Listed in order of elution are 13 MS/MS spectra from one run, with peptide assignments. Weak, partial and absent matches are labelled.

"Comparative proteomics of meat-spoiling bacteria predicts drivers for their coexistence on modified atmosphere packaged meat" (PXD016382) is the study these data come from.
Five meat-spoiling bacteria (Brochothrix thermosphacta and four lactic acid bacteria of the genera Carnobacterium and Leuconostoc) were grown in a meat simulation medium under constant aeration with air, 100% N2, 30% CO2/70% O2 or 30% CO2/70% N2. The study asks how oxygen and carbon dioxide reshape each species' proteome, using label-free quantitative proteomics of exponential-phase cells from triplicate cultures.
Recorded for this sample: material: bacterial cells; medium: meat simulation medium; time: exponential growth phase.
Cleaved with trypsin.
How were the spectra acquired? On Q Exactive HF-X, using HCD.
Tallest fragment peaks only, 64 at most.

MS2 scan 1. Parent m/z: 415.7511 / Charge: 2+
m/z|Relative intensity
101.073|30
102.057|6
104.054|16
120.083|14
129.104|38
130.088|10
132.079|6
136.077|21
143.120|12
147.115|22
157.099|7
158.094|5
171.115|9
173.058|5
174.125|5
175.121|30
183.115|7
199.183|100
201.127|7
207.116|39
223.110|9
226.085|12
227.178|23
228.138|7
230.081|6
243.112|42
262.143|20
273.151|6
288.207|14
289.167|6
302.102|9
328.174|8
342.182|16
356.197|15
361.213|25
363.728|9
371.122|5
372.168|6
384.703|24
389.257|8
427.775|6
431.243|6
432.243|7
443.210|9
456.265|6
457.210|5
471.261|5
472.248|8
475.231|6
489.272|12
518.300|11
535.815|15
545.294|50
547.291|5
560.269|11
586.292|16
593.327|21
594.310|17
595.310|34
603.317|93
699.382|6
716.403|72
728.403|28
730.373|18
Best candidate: ILNQVDK isolated at M+1 99%
Bonds covered: 6 of 6
Marked peaks:
199.18,a2
603.32,y5
716.40,y6
129.10,y1-H2O
101.07,imm(Q)
361.21,y3
227.18,b2
147.12,y1
262.14,y2
586.29,y5-NH3
342.18,internal-NQV
356.20,internal-LNQ
489.27,y4
130.09,y1-NH3
472.25,y4-NH3
699.38,y6-NH3
471.26,y4-H2O
457.21,internal-NQVD

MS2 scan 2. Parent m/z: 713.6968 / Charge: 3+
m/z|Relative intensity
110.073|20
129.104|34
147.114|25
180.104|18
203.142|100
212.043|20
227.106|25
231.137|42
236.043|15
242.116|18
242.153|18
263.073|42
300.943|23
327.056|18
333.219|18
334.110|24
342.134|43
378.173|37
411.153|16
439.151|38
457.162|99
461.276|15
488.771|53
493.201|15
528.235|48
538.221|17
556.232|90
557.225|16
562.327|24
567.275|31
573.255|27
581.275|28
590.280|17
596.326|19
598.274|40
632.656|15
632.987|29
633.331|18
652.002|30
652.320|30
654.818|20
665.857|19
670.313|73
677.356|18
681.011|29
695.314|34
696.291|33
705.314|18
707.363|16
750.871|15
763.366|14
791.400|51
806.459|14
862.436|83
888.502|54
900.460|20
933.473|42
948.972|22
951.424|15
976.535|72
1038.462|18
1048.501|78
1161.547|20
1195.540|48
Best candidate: LQNAHNVASKLEQDGEEQK isolated at M+1 45%; alternatively another sequence or form 55%
Marked peaks:
129.10,y1-H2O
573.26,y5-NH3
147.11,y1
948.97,y17++
110.07,imm(H)
705.31,y6
242.15,b2
590.28,y5
707.36,precursor-H2O+++

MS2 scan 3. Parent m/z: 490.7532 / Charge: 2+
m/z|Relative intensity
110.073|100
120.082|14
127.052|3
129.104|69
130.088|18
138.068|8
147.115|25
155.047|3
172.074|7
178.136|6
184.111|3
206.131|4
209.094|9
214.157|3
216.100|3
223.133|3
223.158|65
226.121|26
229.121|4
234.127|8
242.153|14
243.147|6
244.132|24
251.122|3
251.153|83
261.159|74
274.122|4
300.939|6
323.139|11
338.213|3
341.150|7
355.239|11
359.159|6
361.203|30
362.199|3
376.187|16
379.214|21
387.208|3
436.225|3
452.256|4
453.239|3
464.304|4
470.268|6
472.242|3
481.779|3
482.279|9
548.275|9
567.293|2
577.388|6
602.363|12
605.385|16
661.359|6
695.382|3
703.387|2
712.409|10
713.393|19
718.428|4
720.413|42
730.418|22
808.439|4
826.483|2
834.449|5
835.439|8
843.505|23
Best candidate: GNFLNTADK isolated at M+1 45%; alternatively another sequence or form 55%
Marked peaks:
129.10,y1-H2O
147.12,y1
244.13,y2-H2O
130.09,y1-NH3
120.08,imm(F)
548.28,y5
172.07,b2
661.36,y6
155.05,b2-NH3

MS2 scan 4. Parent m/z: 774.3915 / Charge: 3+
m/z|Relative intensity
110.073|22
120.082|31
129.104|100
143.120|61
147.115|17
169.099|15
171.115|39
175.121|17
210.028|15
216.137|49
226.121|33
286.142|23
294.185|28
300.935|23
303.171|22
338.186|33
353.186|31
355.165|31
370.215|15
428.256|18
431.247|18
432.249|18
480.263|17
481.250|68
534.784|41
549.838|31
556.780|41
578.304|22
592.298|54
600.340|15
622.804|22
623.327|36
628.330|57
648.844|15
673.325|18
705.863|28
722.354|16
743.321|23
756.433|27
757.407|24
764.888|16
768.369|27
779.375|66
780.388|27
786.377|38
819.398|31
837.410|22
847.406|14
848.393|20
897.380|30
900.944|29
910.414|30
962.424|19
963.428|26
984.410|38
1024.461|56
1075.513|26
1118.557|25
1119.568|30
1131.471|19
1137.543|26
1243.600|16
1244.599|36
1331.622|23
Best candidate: GLDSFTKPEHALNMGNSGTSTR isolated at M+1 90%
Bonds covered: 12 of 21
Protein match: 3-phosphoshikimate 1-carboxyvinyltransferase (aroA, A0AB35G0P4)
Position in protein: 77-98
Marked peaks:
779.38,y8
143.12,a2
1024.46,y10
592.30,b11++
556.78,b10++
171.12,b2
786.38,y15++
120.08,imm(F)
355.17,b4-H2O
910.41,y9
900.94,y17++
705.86,b13++
768.37,precursor-NH3+++
1137.54,y11
1075.51,y20++
286.14,b3
110.07,imm(H)
673.33,y13++
175.12,y1
722.35,y7
648.84,b12++

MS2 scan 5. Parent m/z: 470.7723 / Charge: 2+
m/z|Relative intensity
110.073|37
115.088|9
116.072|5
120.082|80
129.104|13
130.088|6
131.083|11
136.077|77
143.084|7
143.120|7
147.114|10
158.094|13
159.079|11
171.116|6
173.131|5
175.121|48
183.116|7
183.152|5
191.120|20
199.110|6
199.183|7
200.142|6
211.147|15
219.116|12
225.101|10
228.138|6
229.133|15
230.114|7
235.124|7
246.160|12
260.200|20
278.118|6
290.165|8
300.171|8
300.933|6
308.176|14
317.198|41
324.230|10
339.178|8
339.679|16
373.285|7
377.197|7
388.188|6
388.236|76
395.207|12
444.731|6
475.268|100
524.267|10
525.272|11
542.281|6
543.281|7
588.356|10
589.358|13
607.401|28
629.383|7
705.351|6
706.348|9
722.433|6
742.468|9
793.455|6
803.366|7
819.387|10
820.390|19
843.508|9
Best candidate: FADPHLLK 80%; alternatively another sequence or form 20%
Marked peaks:
120.08,imm(F)
388.24,y7-H2O++
110.07,imm(H)
607.40,y5
260.20,y2
191.12,a2
129.10,y1-H2O
219.12,b2
147.11,y1
373.29,y3
722.43,y6
130.09,y1-NH3
793.46,y7

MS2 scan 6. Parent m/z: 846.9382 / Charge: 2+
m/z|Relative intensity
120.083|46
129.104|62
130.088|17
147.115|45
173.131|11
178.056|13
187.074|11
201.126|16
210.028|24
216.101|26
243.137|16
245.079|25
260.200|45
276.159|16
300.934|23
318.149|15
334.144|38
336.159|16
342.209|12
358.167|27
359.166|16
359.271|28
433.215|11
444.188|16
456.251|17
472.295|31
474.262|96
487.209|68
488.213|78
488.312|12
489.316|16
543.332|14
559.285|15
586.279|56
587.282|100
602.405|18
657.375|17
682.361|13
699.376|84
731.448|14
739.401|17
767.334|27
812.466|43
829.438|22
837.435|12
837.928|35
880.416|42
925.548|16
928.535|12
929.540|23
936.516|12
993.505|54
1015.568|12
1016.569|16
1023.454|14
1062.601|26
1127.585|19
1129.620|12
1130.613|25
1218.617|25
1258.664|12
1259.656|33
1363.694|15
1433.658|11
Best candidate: SQNNWHILPQPTEK isolated at M+1 99%
Bonds covered: 9 of 13
Marked peaks:
474.26,y4
699.38,y6
129.10,y1-H2O
993.51,b8
147.12,y1
812.47,y7
880.42,b7
837.93,precursor-NH3++
767.33,b6
216.10,b2
1062.60,y9
1218.62,b10
130.09,y1-NH3
456.25,y4-H2O
276.16,y2
925.55,y8
444.19,b4
837.44,precursor-H2O++

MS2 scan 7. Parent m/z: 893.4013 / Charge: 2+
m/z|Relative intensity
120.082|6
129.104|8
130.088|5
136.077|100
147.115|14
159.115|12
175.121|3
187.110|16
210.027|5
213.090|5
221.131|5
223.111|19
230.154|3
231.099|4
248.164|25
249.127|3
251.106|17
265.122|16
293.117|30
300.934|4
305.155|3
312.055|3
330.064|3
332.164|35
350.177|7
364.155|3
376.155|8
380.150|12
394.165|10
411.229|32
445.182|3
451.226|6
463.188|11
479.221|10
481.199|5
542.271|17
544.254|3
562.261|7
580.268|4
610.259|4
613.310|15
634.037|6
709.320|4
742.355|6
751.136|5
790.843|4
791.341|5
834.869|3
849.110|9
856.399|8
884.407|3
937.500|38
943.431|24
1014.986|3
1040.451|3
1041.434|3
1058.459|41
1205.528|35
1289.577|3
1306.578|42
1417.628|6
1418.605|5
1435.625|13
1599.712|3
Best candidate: VSYETFDSNEAMYTK isolated at M+1 99%
Bonds covered: 13 of 14
Marked peaks:
136.08,imm(Y)
1306.58,y11
1058.46,y9
332.16,b3-H2O
1205.53,y10
411.23,y3
293.12,internal-YE
248.16,y2
943.43,y8
223.11,internal-SY-CO
251.11,internal-SY
542.27,y4
265.12,internal-YT
187.11,b2
613.31,y5
147.12,y1
1435.63,y12
380.15,internal-SYE
159.12,a2
394.17,internal-YET
479.22,b4
856.40,y7
376.16,internal-YET-H2O
129.10,y1-H2O
562.26,b5-H2O
350.18,b3
742.36,y6
451.23,a4
120.08,imm(F)
481.20,internal-SYET
221.13,internal-TF-CO
213.09,internal-ET-H2O
130.09,y1-NH3
1418.61,y12-NH3
791.34,y13-NH3++
790.84,y13-H2O++
231.10,internal-ET
580.27,b5
249.13,internal-TF
1041.43,y9-NH3
230.15,y2-H2O
1040.45,y9-H2O
364.16,internal-TFD

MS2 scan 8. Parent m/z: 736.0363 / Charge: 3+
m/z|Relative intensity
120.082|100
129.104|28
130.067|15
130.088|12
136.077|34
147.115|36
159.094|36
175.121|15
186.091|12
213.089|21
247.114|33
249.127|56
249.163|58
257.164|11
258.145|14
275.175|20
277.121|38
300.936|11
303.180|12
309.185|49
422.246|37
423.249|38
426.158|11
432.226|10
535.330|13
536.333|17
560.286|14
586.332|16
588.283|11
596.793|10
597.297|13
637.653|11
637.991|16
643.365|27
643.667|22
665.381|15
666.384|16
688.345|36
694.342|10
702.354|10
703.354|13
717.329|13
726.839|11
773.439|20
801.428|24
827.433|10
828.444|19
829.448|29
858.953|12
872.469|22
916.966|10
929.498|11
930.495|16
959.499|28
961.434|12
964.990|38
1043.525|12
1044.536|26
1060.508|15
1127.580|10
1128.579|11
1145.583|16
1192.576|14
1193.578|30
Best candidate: SFKEQDPEVWSAIQQEGAR isolated at M+1 99%
Bonds covered: 10 of 18
Protein match: Serine hydroxymethyltransferase (glyA, A0AB35G0V5)
Position in protein: 2-20
Marked peaks:
120.08,imm(F)
159.09,imm(W)
688.35,y6
959.50,y9
801.43,y7
872.47,y8
1145.58,y10
1060.51,b9
175.12,y1
560.29,y5
717.33,b6-H2O
961.43,b8
303.18,y3
1128.58,y10-H2O isotope
1127.58,y10-H2O
432.23,y4

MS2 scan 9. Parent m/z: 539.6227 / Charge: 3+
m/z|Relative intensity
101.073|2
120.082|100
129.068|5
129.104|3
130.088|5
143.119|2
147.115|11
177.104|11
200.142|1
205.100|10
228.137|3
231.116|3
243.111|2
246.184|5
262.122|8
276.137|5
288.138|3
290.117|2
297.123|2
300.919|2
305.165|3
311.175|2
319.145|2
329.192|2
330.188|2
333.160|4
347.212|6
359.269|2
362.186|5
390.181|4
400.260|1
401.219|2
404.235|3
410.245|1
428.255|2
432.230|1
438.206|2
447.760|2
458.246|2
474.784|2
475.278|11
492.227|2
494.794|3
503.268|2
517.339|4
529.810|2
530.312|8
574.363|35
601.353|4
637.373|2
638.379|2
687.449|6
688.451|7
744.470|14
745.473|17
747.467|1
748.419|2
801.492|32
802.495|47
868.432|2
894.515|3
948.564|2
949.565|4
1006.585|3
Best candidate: IRPYAFPNAYFEK isolated at M+1 40%; alternatively another sequence or form 60%
Marked peaks:
120.08,imm(F)
147.12,y1
530.31,b4
130.09,y1-NH3
601.35,b5
129.10,y1-H2O
748.42,b6
868.43,y7

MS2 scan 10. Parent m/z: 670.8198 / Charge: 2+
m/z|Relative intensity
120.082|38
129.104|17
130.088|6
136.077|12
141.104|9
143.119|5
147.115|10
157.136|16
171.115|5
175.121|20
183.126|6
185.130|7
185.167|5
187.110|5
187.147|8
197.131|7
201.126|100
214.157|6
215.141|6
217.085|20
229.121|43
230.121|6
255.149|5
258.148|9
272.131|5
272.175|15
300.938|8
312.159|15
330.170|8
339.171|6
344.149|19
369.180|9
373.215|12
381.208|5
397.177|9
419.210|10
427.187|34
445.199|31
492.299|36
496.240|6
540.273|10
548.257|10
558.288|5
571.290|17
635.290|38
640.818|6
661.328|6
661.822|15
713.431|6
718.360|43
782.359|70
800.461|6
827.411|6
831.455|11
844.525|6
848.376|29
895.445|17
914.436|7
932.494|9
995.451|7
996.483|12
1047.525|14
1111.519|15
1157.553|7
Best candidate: DIDTLFSEM[Oxidation]PR isolated at M+1 99%
Bonds covered: 9 of 10
Protein match: P-type Ca(2+) transporter (KII88_09400, A0AB35G163)
Position in protein: 403-413
Marked peaks:
201.13,a2
782.36,y6
718.36,y6-CH4SO
229.12,b2
635.29,y5
120.08,imm(F)
427.19,b4-H2O
445.20,b4
217.09,internal-DT
175.12,y1
344.15,b3
571.29,y5-CH4SO
895.45,y7
1111.52,y9
272.18,y2
312.16,internal-IDT-H2O
1047.53,y9-CH4SO
548.26,y4
419.21,y3
540.27,b5-H2O
932.49,y8-CH4SO
187.15,internal-TL-CO
330.17,internal-IDT
197.13,internal-TL-H2O
215.14,internal-TL
255.15,y2-NH3
558.29,b5

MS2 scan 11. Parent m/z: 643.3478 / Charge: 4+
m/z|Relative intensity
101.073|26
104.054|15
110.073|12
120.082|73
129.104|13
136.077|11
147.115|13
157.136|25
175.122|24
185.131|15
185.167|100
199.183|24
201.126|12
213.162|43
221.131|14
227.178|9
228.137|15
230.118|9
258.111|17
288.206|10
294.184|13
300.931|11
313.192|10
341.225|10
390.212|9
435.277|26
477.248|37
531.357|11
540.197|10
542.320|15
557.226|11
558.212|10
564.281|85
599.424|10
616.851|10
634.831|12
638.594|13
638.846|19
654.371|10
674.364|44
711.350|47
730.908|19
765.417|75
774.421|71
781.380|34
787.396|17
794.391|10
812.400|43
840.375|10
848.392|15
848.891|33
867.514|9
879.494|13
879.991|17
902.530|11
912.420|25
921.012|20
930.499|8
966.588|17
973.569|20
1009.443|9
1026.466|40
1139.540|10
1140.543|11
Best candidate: DRLQQLLVHEDISPLTFSSQSR isolated at M+1 99%
Bonds covered: 12 of 21
Marked peaks:
185.17,internal-LV-CO
564.28,y5
765.42,b13-H2O++
120.08,imm(F)
774.42,b13++
711.35,y6
674.36,b11++
812.40,y7
213.16,internal-LV
477.25,y4
101.07,imm(Q)
199.18,internal-LL-CO
175.12,y1
921.01,b16-H2O++
730.91,b12++
638.85,precursor-NH3++++
966.59,b8
879.99,b15++ isotope
879.49,b15++
638.59,precursor-H2O++++
201.13,internal-IS
110.07,imm(H)
794.39,y7-H2O
616.85,b10++
390.21,y3
227.18,internal-LL
867.51,b7

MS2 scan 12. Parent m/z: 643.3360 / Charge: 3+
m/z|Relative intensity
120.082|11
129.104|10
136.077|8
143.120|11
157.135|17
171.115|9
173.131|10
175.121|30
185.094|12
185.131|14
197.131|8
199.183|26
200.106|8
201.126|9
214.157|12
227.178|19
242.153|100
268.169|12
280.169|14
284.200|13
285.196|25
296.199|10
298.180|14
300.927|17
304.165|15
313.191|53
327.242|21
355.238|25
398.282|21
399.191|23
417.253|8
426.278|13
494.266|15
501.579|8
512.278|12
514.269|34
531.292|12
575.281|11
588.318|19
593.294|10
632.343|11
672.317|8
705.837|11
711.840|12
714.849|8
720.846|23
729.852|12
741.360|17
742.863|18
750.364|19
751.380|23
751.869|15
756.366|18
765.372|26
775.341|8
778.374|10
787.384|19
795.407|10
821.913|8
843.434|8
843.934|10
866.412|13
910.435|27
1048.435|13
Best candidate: AGIIAPSILSADYTNLER with an aluminium ion in place of three protons (+23.958 Da); the site is not settled 90%
Marked peaks:
242.15,b3
514.27,y4-NH3
175.12,y1
355.24,b4
327.24,a4
398.28,a5
787.38,y14++
742.86,y13-H2O++
751.87,y13++
304.17,y2
280.17,internal-PSI-H2O
298.18,internal-PSI
284.20,internal-GII
426.28,b5
531.29,y4
214.16,a3
632.34,y5
795.41,y6
843.93,y15++
778.37,y6-NH3
136.08,imm(Y)
417.25,y3

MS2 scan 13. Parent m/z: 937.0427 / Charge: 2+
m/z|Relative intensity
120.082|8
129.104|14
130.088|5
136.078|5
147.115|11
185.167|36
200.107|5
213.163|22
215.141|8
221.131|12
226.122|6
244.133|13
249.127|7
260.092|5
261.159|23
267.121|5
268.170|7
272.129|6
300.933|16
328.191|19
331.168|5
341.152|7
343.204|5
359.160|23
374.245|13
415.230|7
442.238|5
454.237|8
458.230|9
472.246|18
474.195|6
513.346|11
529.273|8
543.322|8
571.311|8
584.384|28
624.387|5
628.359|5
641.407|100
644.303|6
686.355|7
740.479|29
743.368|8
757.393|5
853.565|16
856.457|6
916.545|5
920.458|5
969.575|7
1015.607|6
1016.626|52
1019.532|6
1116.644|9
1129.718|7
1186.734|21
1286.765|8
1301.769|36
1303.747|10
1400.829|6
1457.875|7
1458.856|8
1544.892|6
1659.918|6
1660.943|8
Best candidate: VLDSGVDGIYLVGPLLNK isolated at M+1 99%
Bonds covered: 14 of 17
Protein match: UDP-N-acetylmuramoyl-tripeptide--D-alanyl-D-alanine ligase (murF, A0AB35FXB3)
Position in protein: 365-382
Marked peaks:
641.41,y6
1016.63,y9
1301.77,y12
185.17,a2
740.48,y7
584.38,y5
359.16,internal-DSGV
261.16,y2
213.16,b2
1186.73,y11
328.19,b3
472.25,b5
853.57,y8
129.10,y1-H2O
374.25,y3
244.13,y2-NH3
147.12,y1
743.37,b8
571.31,b6
543.32,a6
454.24,b5-H2O
268.17,internal-GPL
1129.72,y10
856.46,b9
1400.83,y13
1659.92,y16
1544.89,y15
272.13,internal-GVD
260.09,internal-DSG
130.09,y1-NH3
136.08,imm(Y)
624.39,y6-NH3